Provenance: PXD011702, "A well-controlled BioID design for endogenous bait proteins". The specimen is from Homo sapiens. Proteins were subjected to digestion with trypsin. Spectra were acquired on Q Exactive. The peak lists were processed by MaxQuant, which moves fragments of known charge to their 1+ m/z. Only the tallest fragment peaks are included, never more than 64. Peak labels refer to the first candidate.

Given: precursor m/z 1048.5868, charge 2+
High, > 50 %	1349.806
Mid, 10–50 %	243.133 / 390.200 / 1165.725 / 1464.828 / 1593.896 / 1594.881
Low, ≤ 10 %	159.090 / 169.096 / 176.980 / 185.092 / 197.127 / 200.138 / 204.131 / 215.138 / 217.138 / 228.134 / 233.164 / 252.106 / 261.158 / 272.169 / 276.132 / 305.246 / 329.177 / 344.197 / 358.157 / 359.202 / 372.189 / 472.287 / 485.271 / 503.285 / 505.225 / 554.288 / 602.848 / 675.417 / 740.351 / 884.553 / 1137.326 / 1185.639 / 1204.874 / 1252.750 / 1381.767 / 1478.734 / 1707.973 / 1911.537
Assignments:
1349.806,y13
390.200,b3
243.133,b2
1165.725,y11
1464.828,y14
1593.896,y15
884.553,y8
233.164,int. LF-CO
372.189,b3-H2O
358.157,int. IED
472.287,y4
359.202,y3
215.138,a2
1252.750,y12
261.158,int. LF
505.225,int. FIED
503.285,b4
169.096,int. PA
272.169,y2
675.417,y13++
485.271,b4-H2O
185.092,int. PS
Rank 1: ELFIEDPSPAISILVLSPR
Probability correct: 99%
Mods: none
Monoisotopic mass: 2095.1565 Da
Precursor error: +1.2 ppm
Matched intensity: 81%
Backbone bonds with an ion: 11 of 18
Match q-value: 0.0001
Source protein: Cullin-9 (CUL9, Q8IWT3)
Protein's organism: Homo sapiens
Observed mass: 2095.159 Da